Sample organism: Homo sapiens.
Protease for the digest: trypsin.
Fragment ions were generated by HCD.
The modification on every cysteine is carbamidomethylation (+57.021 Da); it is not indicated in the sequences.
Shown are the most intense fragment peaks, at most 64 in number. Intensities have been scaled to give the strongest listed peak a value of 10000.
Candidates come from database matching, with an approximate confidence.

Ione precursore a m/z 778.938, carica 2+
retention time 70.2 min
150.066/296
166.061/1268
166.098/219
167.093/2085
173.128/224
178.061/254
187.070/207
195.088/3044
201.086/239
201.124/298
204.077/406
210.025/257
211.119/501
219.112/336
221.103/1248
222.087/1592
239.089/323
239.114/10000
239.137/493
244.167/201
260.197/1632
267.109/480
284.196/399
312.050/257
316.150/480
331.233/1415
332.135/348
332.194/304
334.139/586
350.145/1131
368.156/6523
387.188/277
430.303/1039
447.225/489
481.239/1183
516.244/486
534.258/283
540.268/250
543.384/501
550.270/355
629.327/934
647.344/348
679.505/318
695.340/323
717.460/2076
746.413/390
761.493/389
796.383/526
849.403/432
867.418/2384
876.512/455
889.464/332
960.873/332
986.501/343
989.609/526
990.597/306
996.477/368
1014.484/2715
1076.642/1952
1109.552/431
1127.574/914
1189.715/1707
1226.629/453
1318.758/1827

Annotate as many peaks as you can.
- int(LS-CO), 173.128
- int(DA), 187.070
- int(LS), 201.124
- a2+, 211.119
- int(AF), 219.112
- b2-H2O+, 221.103
- b2+, 239.114
- y2+, 260.197
- int(HQ[Deamidated]), 267.109
- int(LVA), 284.196
- int(SLD), 316.150
- y3+, 331.233
- int(AFL), 332.194
- int(DAF), 334.139
- b3-H2O+, 350.145
- b3+, 368.156
- int(SLDA), 387.188
- y4+, 430.303
- int(LDAF), 447.225
- b4+, 481.239
- y5+, 543.384
- y7+, 761.493
- b7+, 796.383
- b8-H2O+, 849.403
- b8+, 867.418
- y8+, 876.512
- y9+, 989.609
- b9-H2O+, 996.477
- b9+, 1014.484
- y10+, 1076.642
- b10-H2O+, 1109.552
- b10+, 1127.574
- y11+, 1189.715
- b11+, 1226.629
- y12+, 1318.758

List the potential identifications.
  THQ[Deamidated]LSLDAFLVALK - high, 99%

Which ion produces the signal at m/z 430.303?
That peak, m/z 430.303, is y4+: the last 4 residues (VALK), charge 1+.

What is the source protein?
PCI domain-containing protein 2 (PCID2, Q5JVF3), residues 335 to 348.

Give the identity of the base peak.
That peak, m/z 239.114, is b2+: the first 2 residues (TH), charge 1+.

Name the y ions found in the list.
y2, y3, y4, y5, y7, y8, y9, y10, y11 and y12.